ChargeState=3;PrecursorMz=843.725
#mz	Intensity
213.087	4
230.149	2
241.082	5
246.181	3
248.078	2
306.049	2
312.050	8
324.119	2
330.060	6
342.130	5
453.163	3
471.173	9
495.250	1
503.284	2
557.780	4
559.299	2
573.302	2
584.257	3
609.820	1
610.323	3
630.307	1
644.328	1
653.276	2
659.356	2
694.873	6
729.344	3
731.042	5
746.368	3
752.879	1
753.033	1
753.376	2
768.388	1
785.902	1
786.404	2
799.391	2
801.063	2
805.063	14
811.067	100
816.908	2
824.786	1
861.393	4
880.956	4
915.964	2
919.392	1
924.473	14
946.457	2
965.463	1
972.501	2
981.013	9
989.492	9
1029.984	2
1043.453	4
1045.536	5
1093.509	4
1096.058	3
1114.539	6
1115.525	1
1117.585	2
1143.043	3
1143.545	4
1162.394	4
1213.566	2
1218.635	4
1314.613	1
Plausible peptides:
* [+42.0106]-S[+79.9663]ETELSKEDAVTKKDNEEQVK: good, 85%
* [+42.0106]-SET[+79.9663]ELSKEDAVTKKDNEEQVK: speculative, 10%
These differ only in where the modification sits.
Mods: acetylation on the N-terminus and phosphorylation on S1
Molecular formula: C101H170N27O46P
Theoretical neutral mass: 2528.1531 Da
Share of listed intensity explained: 74%
Backbone bonds with an ion: 15 of 20
Observed mass: 2528.153 Da
Annotation under the best match: 811.07 precursor-H3PO4+++; 924.47 y16++; 981.01 y17++; 471.17 b4-H3PO4; 989.49 y8; 694.87 y12++; 1045.54 y18++; 731.04 y19+++; 241.08 b2-H3PO4; 342.13 b3-H3PO4; 1143.55 b20-H3PO4++ isotope; 861.39 y7; 880.96 y15++; 1093.51 b19-H3PO4++; 1043.45 b9-H3PO4; 1218.64 y10; 1096.06 y19++; 584.26 b5-H3PO4; 746.37 y6; 1143.04 b20-H3PO4++; 246.18 y2; 729.34 y6-NH3; 1117.59 y9; 816.91 y14++; 1213.57 b11-H3PO4; 503.28 y4; 559.30 y9++; 786.40 b14-H3PO4++ isotope; 230.15 int. TK; 799.39 b7-H3PO4; 915.96 y16-NH3++; 659.36 y11++; 609.82 y10++; 495.25 y8++; 1314.61 b12-H3PO4; 785.90 b14-H3PO4++

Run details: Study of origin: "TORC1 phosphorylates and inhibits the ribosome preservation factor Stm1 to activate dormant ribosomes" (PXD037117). Species listed for the study: Saccharomyces cerevisiae and Homo sapiens. Experimental condition: extract: phosphopeptides (Fe(III)-IMAC enrichment). Acquisition was done on Orbitrap Fusion Lumos.